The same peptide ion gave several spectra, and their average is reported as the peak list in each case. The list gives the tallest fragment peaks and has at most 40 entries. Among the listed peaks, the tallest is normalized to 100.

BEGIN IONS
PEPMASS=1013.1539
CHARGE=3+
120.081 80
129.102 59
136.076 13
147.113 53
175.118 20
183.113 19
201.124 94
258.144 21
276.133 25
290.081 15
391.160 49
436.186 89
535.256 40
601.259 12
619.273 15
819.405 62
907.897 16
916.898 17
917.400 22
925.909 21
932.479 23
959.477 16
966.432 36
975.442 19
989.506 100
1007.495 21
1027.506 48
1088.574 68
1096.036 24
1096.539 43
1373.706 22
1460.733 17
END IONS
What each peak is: y1 = 147.11 | y3 = 436.19 | y4 = 535.26 | y7 = 819.41 | y8 = 932.48 | y9 = 989.51 | y10 = 1088.57 | y13 = 1373.71 | y14 = 1460.73 | y19++ = 1027.51 | y20++ = 1096.04 | b5 = 619.27 | b16++ = 925.91 | b17++ = 975.44 | y1-H2O = 129.10 | y2-H2O = 258.14 | b5-H2O = 601.26 | b8-H2O = 966.43 | b16-H2O++ = 916.90 | b16-NH3++ = 917.40 | a2 = 201.12 | internal-FQ = 276.13 | internal-C[Carbamidomethyl]E = 290.08 | internal-FQD = 391.16 | Imm-F = 120.08 | Imm-Y = 136.08 | y20++ M+1 = 1096.54
Best match: EVFQDLN[Deamidated]HHGVYHSGEVVGLGNLVC[Carbamidomethyl]EK (high, 99%)
Modified residues: deamidation on N7 and carbamidomethylation on C25 | Elemental formula: C133H201N37O43S | Explained intensity: 92% | Taxon: Escherichia coli | Order taken from the database: E1-D5, L6-N7, H9-H13, G15-E16, G21-L23, C25-E26

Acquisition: The biological material was derived from Escherichia coli. Fragmentation mode: HCD.